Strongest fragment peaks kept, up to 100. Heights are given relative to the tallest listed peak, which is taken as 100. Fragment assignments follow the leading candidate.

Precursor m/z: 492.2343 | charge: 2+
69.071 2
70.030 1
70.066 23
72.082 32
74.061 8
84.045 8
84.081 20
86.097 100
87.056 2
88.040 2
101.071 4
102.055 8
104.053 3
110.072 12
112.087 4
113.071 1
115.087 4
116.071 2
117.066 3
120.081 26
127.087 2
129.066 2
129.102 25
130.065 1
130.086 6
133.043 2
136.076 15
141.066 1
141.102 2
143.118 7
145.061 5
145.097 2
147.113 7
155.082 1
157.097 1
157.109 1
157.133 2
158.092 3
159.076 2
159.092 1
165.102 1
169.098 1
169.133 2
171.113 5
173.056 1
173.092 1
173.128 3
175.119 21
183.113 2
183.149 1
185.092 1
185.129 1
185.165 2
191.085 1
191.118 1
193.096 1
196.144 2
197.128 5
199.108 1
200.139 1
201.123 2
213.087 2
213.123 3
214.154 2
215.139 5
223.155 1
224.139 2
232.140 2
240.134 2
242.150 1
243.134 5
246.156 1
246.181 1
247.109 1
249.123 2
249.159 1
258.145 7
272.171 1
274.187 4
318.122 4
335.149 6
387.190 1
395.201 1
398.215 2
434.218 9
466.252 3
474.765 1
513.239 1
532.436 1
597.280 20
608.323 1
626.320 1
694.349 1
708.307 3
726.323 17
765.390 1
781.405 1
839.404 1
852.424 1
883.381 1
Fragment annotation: 175.119 y_1 +R, 335.149 y_2 +C(cam), 434.218 y_3 +V, 597.280 y_4 +Y, 726.323 y_5 +E, 839.404 y_6 +L, 145.061 b_2 +SG, 258.145 b_3 +L, 387.190 b_4 +E, 157.109 y_1-H2O, 158.092 y_1-NH3, 318.122 y_2-NH3, 708.307 y_5-H2O, 240.134 b_3-H2O, 117.066 a_2, 143.118 int. GL-CO, 171.113 int. GL, 215.139 int. LE-CO, 243.134 int. LE, 72.082 imm. V, 84.045 imm. E-H2O, 86.097 imm. L/I, 102.055 imm. E, 112.087 imm. R-NH3, 133.043 imm. C(cam), 136.076 imm. Y
ID: SGLEYVC(cam)R (confident)
Theoretical neutral mass: 982.4542 Da; Error: -0.2 ppm; Intensity explained: 55%; Measured neutral mass: 982.454 Da; Order not fixed by the main ion series: S1-G2

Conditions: In terms of species, the sample is from Moorella thermoacetica ATCC 39073. Experimental condition: strain: ATCC 39073; material: spores; treatment: sporulation at 55 °C; medium: meat liver agar; extract: total spore protein extract. Proteolysis: trypsin. Instrument: Exactive Plus; fragmentation: HCD.